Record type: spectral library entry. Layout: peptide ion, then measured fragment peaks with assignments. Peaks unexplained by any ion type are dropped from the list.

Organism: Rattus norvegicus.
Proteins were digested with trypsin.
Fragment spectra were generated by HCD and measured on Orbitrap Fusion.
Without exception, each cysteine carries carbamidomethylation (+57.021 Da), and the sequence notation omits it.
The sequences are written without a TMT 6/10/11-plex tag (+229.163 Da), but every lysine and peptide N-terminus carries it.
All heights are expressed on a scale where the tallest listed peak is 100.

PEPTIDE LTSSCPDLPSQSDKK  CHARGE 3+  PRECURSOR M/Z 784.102
[
> 133.043 <4> (immonium C(cam))
> 213.087 <11> (internal PD)
> 230.170 <100> (whole tag)
> 248.070 <4> (internal SC)
> 315.259 <13> (a(1))
> 343.254 <18> (b(1))
> 367.271 <11> (y(2)++)
> 373.118 <7> (internal CPD)
> 376.277 <21> (y(1))
> 426.292 <3> (b(2)-H2O)
> 444.303 <11> (b(2))
> 503.339 <5> (a(3))
> 513.323 <4> (b(3)-H2O)
> 531.335 <10> (b(3))
> 532.327 <3> (y(5)++)
> 575.847 <3> (y(6)++)
> 590.371 <9> (a(4))
> 600.355 <6> (b(4)-H2O)
> 618.367 <14> (b(4))
> 624.372 <15> (y(7)++)
> 680.916 <6> (y(8)++)
> 733.535 <9> (y(2))
> 750.402 <13> (a(5))
> 760.388 <3> (b(5)-H2O)
> 778.397 <15> (b(5))
> 786.954 <3> (y(10)++)
> 848.559 <3> (y(3))
> 935.593 <5> (y(4))
> 990.476 <33> (b(7))
> 1103.558 <6> (b(8))
> 1150.682 <5> (y(6))
> 1247.736 <12> (y(7))
]
Conf.: 99%

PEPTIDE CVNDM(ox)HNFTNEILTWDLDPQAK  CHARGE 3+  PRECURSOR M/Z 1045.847
[
> 120.081 <5> (immonium F)
> 159.091 <6> (immonium W)
> 216.098 <4> (internal TN)
> 226.119 <9> (internal PQ)
> 230.170 <46> (whole tag)
> 252.109 <8> (internal HN)
> 345.140 <5> (internal TNE)
> 362.206 <9> (a(1))
> 376.276 <31> (y(1))
> 390.201 <21> (b(1))
> 403.161 <6> (internal TWD)
> 447.313 <29> (y(2))
> 461.275 <6> (a(2))
> 489.270 <9> (b(2))
> 501.721 <10> (b(6)++)
> 558.344 <6> (y(3)-NH3)
> 558.742 <16> (b(7)++)
> 575.317 <6> (a(3))
> 575.371 <11> (y(3))
> 603.312 <13> (b(3))
> 632.276 <8> (b(8)++)
> 672.424 <98> (y(4))
> 673.794 <7> (b(9)-H2O++)
> 690.344 <6> (a(4))
> 718.339 <100> (b(4))
> 731.315 <4> (b(10)-NH3++)
> 787.452 <5> (y(5))
> 801.376 <40> (b(5)-CH4SO)
> 804.343 <6> (b(11)++)
> 865.375 <17> (b(5))
> 900.533 <4> (y(6))
> 938.436 <10> (b(6)-CH4SO)
> 1002.435 <5> (b(6))
> 1052.479 <5> (b(15)-NH3++)
]
Conf.: 99%